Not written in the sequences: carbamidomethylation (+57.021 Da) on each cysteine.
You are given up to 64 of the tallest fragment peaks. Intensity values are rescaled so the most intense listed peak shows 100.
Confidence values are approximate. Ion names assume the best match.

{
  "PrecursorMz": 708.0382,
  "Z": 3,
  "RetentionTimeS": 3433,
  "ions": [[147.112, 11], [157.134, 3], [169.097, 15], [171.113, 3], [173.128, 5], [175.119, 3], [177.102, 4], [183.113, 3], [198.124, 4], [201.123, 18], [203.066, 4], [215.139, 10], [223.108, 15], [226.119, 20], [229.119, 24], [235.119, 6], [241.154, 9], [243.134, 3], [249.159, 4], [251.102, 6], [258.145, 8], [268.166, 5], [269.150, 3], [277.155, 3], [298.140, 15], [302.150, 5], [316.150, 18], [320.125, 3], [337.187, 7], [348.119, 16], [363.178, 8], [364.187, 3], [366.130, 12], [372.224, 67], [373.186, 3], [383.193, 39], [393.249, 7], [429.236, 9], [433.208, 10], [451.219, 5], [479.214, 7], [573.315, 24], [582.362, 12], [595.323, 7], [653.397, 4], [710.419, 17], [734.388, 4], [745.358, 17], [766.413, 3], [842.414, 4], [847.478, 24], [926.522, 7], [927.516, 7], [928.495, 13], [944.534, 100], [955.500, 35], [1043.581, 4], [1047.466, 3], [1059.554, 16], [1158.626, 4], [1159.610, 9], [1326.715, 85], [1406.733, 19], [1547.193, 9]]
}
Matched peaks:
147.112	y1
169.097	int. PA
171.113	int. LG
198.124	int. PQ-28
201.123	a2
203.066	int. DS
223.108	int. SY-28
226.119	int. PQ
229.119	b2
235.119	int. PH
249.159	int. YL-28
251.102	int. SY
258.145	y2-17
268.166	int. PAV
277.155	int. YL
298.140	b3-18
302.150	int. GFP
316.150	b3
348.119	int. DSY-18
363.178	int. PHGA
364.187	int. SYL
366.130	int. DSY
372.224	y3
373.186	int. GFPA
383.193	int. PAVD
451.219	a4
479.214	b4
573.315	int. PHGAPI
582.362	y5
653.397	y6
710.419	y7
847.478	y8
944.534	y9
1059.554	y10
1158.626	y11
1326.715	y13
What it could be:
1. IDSYLGFPAVDPHGAPIPQK 99%
Modifications: none
Molecular formula: C99H148N24O28
Calculated mass: 2121.0895 Da
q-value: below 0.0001
Neutral mass: 2121.093 Da
Residues the ladder does not order: I1-D2, L5-F7, P8-A9, P16-I17, P18-Q19

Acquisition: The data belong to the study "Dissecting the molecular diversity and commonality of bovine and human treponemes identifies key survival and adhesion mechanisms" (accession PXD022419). Digested with trypsin. Mass spectrometer: Q Exactive.